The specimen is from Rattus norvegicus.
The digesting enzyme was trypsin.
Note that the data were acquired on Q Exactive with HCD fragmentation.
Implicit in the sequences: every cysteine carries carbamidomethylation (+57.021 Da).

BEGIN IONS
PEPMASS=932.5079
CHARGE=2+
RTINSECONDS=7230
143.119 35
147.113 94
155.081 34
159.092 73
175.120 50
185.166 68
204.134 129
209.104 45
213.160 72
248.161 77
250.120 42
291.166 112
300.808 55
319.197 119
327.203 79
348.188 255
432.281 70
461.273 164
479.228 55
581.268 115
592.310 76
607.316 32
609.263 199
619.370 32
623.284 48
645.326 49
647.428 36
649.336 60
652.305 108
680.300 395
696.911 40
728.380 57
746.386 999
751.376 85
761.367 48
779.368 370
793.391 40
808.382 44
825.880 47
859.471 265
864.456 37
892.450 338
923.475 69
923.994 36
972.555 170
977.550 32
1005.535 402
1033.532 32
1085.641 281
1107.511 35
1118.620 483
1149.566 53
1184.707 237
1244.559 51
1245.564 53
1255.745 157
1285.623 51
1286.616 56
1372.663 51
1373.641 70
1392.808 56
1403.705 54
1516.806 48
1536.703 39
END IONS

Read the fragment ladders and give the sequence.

From precursor m/z 932.5079 and charge 2+, the neutral mass comes to 1863.001 Da.

y series, read from the C-terminus, starting from water plus a proton (19.018):
y1 147.113: +128.095 = K
y2 204.134: +57.021 = G
y3 291.166: +87.032 = S
y4 348.188: +57.022 = G
y5 461.273: +113.085 = L/I
y6 592.310: +131.037 = M
y7 649.336: +57.026 = G
y8 746.386: +97.050 = P
y9 859.471: +113.085 = L/I
y10 972.555: +113.084 = L/I
y11 1085.641: +113.086 = L/I
y12 1184.707: +99.066 = V
y13 1255.745: +71.038 = A
y14 1392.808: +137.063 = H
Delta (MH+ - last y): 471.20 = residues not identified by this step

The b-ion series, read from the N-terminus, with a start of 1.007 (one proton):
b(n) 609.263: +608.256 = residues not identified by this step
b(n) 680.300: +71.037 = A
b(n) 779.368: +99.068 = V
b(n) 892.450: +113.082 = L/I
b(n) 1005.535: +113.085 = L/I
b(n) 1118.620: +113.085 = L/I
b(n) 1516.806: +398.186 = residues not identified by this step

Putting the steps together: [471.20 Da]HAVLLLPGMLGSGK. This is not a full sequence. Read L as L or I.

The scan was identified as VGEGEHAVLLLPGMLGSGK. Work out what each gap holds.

VGEGE weighs 471.197, for the gap of 471.20.
Its calculated mass is 1862.992 Da, and the precursor gives 1863.001.

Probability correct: 99%
Marked peaks: 147.113 y1, 155.081 internal PG, 185.166 internal VL-CO, 204.134 y2, 209.104 internal HA, 213.160 internal VL, 291.166 y3, 348.188 y4, 461.273 y5, 581.268 a6, 592.310 y6, 609.263 b6, 619.370 y13-H2O^2+, 649.336 y7, 652.305 a7, 680.300 b7, 696.911 y14^2+, 728.380 y8-H2O, 746.386 y8, 751.376 a8, 779.368 b8, 859.471 y9, 864.456 a9, 892.450 b9, 923.994 parent-NH3^2+, 972.555 y10, 1005.535 b10, 1085.641 y11, 1118.620 b11, 1184.707 y12, 1255.745 y13, 1392.808 y14, 1516.806 b15